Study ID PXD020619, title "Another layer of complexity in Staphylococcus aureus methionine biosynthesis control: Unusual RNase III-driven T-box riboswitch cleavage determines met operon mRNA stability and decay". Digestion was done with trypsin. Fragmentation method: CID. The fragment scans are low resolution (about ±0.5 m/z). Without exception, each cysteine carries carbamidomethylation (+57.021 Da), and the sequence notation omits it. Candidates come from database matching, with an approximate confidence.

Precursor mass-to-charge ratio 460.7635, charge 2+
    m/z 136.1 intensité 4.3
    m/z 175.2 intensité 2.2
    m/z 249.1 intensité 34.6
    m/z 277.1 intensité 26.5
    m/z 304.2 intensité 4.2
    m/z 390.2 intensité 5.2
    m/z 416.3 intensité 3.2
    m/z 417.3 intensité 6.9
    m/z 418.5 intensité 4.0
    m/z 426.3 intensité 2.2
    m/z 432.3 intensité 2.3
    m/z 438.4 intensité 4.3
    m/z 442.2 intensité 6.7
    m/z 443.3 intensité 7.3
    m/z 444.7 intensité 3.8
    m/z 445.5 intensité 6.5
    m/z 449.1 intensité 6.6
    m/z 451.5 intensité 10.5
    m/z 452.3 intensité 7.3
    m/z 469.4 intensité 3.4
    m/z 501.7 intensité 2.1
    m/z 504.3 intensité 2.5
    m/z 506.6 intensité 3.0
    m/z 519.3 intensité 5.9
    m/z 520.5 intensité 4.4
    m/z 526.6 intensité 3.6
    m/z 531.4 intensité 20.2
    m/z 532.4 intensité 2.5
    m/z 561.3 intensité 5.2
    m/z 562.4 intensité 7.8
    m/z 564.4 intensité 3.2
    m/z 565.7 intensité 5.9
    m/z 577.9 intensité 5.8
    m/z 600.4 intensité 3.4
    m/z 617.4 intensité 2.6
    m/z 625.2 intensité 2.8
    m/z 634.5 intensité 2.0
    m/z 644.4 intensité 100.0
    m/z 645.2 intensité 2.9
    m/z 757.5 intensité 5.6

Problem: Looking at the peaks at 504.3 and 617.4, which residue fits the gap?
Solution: The observed gap, 113.1, agrees with the residue mass of leucine or isoleucine (L/I), 113.1.

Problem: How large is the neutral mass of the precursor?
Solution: Neutral mass = 2 × (m/z − 1.00728) = 919.512 Da.

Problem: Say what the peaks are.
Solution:
y(1) +R: 175.2
y(2) +E: 304.2
y(3) +I: 417.3
y(4) +N: 531.4
y(5) +L: 644.4
y(6) +L: 757.5
b(2) +YL: 277.1
b(3) +L: 390.2
b(4) +N: 504.3
b(5) +I: 617.4
b(5)-NH3: 600.4
a(2): 249.1
precursor-H2O++: 451.5
y(4) isotope: 532.4
y(5) isotope: 645.2

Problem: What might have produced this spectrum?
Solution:
  YLLNIER: 0.99

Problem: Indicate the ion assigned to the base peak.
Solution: The peak at m/z 644.4 is the ion y(5), which here means the last 5 residues (LNIER), charge 1+.